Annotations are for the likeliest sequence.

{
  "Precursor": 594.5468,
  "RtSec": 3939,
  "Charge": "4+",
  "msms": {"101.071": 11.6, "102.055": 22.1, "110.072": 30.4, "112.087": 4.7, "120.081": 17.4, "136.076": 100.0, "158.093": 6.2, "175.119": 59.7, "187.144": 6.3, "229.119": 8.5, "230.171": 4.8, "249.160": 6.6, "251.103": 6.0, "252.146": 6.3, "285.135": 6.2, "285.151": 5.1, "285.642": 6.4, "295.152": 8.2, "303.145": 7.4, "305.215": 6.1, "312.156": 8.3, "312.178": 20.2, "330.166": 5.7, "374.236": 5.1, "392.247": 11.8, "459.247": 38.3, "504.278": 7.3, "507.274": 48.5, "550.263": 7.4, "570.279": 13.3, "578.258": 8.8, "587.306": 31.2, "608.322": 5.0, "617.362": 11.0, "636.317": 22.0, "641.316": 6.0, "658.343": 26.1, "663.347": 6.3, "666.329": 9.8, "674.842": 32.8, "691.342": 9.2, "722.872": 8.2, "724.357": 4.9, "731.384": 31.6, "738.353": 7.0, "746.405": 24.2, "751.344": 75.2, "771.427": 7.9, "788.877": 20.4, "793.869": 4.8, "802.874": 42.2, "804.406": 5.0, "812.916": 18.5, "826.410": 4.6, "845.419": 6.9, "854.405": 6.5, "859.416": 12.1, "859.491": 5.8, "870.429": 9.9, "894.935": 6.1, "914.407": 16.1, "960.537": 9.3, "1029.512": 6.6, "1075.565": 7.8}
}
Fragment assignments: 175.119 y1, 312.178 y2, 459.247 y3, 587.306 y4, 658.343 y5, 771.427 y6, 1029.512 y8, 674.842 y10++, 731.384 y11++, 812.916 y12++, 870.429 y13++, 392.247 b1, 507.274 b2, 636.317 b3, 751.344 b4, 914.407 b5, 738.353 b9++, 802.874 b10++, 859.416 b11++, 894.935 b12++, 158.093 y1-NH3, 295.152 y2-NH3, 570.279 y4-NH3, 285.642 y4-NH3++, 641.316 y5-NH3, 666.329 y10-NH3++, 722.872 y11-NH3++, 804.406 y12-NH3++, 793.869 b10-H2O++, 608.322 a3, 285.135 int FH, 578.258 int YREE, 101.071 Q immonium, 102.055 E immonium, 110.072 H immonium, 112.087 R-NH3 immonium, 120.081 F immonium, 136.076 Y immonium, 305.215 tag ion
ID: [TMTpro]-SDEDYLYREELAQFHR, 0.99
Calculated mass: 2374.1514 Da; Intensity explained: 80%; Bond coverage: 14 of 15; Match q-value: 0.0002; From protein: NADPH--cytochrome P450 reductase (POR, P16435); Species: Homo sapiens; Neutral mass: 2374.158 Da; Order not shown by the fragments: Y7-R8

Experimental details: Cells lysed in strong lysis buffer, trypsin digestion, TMT labelling, glycopeptide enrichment with phenylboronic acid beads (glyco proteome), off-line pre-fractionation, nano-LC-MS/MS on Orbitrap (Q Exactive Plus / Exploris 480). Experimental condition: organism: Homo sapiens; influenza A virus; strain: A549; material: cells; fraction: F13. Peptides were produced with trypsin as the protease. Fragmented by HCD.